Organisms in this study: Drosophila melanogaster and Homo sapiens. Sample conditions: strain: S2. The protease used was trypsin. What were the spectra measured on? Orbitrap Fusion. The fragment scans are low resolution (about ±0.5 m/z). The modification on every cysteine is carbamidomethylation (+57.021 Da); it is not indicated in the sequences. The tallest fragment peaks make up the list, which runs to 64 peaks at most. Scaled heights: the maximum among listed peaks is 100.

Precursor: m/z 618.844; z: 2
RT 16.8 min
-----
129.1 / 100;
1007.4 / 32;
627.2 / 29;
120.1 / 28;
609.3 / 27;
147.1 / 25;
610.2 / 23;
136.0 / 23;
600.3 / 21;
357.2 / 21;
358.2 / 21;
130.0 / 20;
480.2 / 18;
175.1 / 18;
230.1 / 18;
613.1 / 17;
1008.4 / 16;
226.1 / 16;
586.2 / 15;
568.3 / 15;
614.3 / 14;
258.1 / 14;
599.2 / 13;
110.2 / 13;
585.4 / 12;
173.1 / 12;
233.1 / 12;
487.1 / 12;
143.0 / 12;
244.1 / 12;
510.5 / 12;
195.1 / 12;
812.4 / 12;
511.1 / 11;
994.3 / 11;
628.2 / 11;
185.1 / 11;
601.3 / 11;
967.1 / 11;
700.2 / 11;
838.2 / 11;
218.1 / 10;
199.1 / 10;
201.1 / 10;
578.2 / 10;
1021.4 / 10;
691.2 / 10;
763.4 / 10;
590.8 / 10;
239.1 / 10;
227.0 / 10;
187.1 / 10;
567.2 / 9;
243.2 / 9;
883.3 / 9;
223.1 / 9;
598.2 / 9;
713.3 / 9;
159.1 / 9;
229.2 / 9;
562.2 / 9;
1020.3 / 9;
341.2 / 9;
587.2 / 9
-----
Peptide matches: {"TKDEYLGLVAK": "very strong, 99%"}
Mods: none
Chemical formula: C56H93N13O18
Monoisotopic mass: 1235.6762 Da
Intensity explained: 31%
Bonds covered: 7 of 10
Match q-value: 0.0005
Protein's organism: Drosophila melanogaster
Measured neutral mass: 1235.673 Da
Residues whose order the peaks leave open: D3-E4, G7-V9
Matched peaks:
y1-18 129.1
imm. Y 136.0
y1 147.1
y2-17 201.1
y2 218.1
b2 230.1
y5^2 244.1
y10^2 568.3
y6 600.3
y6+i 601.3
y7 763.4
y9 1007.4
y9+i 1008.4